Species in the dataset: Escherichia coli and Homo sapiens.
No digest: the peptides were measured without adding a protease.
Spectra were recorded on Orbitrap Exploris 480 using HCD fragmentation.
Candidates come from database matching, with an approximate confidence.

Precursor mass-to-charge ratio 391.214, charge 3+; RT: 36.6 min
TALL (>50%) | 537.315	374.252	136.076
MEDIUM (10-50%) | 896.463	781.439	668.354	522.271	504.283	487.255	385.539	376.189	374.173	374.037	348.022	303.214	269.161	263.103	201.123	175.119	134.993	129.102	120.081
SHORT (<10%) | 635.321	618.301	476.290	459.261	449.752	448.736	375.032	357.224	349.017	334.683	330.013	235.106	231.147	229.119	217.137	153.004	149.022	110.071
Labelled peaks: 175.12 y1, 303.21 y2, 374.25 y3, 537.32 y4, 269.16 y4^2, 668.35 y5, 334.68 y5^2, 781.44 y6, 896.46 y7, 448.74 y7^2, 522.27 y8^2, 504.28 b4, 635.32 b5, 357.22 y3-NH3, 374.17 b3-NH3, 487.26 b4-NH3, 618.30 b5-NH3, 476.29 a4, 385.54 prec-NH3^3, 201.12 internal DL-CO, 229.12 internal DL, 235.11 internal YA, 263.10 internal FD, 376.19 internal FDL, 120.08 imm F, 136.08 imm Y
Peptide matches:
  KFDLMYAKR: 99%
Modified residues: none; Intensity explained: 79%; Backbone bonds with an ion: 8 of 8; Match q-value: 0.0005; Measured neutral mass: 1170.620 Da